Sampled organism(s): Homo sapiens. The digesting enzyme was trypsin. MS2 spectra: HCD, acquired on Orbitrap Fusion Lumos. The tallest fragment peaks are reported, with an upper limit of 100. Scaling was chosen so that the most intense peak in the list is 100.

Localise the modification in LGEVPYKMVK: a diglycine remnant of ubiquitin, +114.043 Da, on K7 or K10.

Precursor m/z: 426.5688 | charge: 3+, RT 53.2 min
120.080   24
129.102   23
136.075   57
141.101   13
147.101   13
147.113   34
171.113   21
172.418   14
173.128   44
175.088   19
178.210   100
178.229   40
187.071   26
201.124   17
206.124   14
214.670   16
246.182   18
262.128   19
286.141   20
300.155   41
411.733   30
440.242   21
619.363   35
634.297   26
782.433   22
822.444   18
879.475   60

Modified at K7: LGEVPYK(gg)MVK. Looking at y1 at 147.113 and y2 at 246.182, the match is with K7, not with K10.

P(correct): 99%
Fragment ions: {"129.10": "y1-H2O", "136.08": "Imm-Y", "147.11": "y1", "171.11": "b2", "246.18": "y2", "286.14": "int. GEV", "300.16": "b3", "440.24": "y6^2", "619.36": "y4", "782.43": "y5", "879.48": "y6"}